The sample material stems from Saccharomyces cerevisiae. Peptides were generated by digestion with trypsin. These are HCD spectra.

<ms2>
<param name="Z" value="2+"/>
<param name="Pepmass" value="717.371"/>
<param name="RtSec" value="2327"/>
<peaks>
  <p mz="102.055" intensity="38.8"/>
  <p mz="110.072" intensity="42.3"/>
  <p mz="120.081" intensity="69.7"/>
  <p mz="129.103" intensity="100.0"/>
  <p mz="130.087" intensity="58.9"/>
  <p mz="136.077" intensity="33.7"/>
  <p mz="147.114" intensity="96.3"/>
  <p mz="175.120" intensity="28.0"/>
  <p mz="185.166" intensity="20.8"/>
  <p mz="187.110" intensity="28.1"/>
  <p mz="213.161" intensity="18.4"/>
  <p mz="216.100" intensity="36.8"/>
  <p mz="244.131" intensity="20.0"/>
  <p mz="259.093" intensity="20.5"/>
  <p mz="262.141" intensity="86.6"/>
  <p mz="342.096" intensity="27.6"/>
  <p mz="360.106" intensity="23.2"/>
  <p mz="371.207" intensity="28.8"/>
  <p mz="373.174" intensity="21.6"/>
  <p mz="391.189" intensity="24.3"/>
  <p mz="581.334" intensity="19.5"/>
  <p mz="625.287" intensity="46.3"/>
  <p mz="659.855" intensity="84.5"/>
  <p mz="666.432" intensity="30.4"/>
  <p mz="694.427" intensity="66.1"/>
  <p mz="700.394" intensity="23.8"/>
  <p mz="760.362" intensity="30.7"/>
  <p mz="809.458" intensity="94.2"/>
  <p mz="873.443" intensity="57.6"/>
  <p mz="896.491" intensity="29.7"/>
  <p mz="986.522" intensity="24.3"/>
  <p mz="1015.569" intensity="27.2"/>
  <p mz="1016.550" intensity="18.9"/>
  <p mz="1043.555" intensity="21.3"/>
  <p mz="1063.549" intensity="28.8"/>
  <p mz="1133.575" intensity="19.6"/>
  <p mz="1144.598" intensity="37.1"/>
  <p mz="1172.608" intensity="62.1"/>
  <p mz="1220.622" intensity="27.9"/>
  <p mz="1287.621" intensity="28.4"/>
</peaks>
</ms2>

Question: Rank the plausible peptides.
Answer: DVRPILN(deam)SFEDK
P(correct): 99%
Alternatives: none

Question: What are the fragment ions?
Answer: 102.055 -> E immonium | 120.081 -> F immonium | 129.103 -> y1-H2O | 130.087 -> y1-NH3 | 147.114 -> y1 | 187.110 -> a2 | 244.131 -> y2-H2O | 262.141 -> y2 | 371.207 -> b3 | 373.174 -> y3-H2O | 391.189 -> y3 | 581.334 -> b5 | 625.287 -> y5 | 659.855 -> y11++ | 666.432 -> a6 | 694.427 -> b6 | 809.458 -> b7 | 896.491 -> b8 | 1015.569 -> a9 | 1043.555 -> b9 | 1063.549 -> y9 | 1172.608 -> b10 | 1287.621 -> b11

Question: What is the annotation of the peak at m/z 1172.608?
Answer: The peak at m/z 1172.608 comes from b10, that is, the first 10 residues (DVRPILNSFE), charge 1+.

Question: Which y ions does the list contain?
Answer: y1, y2, y3, y5, y9 and y11.

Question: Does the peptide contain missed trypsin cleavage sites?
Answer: None were missed.